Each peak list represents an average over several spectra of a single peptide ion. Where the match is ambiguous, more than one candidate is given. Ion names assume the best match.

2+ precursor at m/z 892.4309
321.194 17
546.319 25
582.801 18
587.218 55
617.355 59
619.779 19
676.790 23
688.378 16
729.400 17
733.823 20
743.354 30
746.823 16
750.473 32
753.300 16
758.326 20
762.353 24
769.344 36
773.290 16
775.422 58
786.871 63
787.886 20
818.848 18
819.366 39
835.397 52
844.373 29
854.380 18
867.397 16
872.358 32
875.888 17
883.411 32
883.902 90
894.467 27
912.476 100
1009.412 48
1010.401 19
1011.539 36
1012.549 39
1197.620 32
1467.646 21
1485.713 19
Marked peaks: 546.319 y5 | 617.355 y6 | 688.378 y7 | 775.422 y8 | 912.476 y9 | 1011.539 y10 | 1197.620 y11 | 1485.713 y13 | 743.354 y13²⁺ | 786.871 y14²⁺ | 835.397 y15²⁺ | 587.218 b5 | 773.290 b6 | 872.358 b7 | 1009.412 b8 | 676.790 b12²⁺ | 819.366 b15²⁺ | 894.467 y9-H2O | 844.373 a7 | 883.411 p-H2O²⁺ | 883.902 p-NH3²⁺ | 758.326 internal PSC[Carbamidomethyl]QWV | 1010.401 b8 13C | 1012.549 y10 13C
Peptide matches:
1) NPSC[Carbamidomethyl]QWVHSAANLATK - 99%
Molecular formula: C76H118N24O24S
Theoretical neutral mass: 1782.8472 Da
Intensity explained: 75%
Order not fixed by the main ion series: C4-Q5, L13-T15

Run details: This one is from Zea mays. Precursors were fragmented using CID.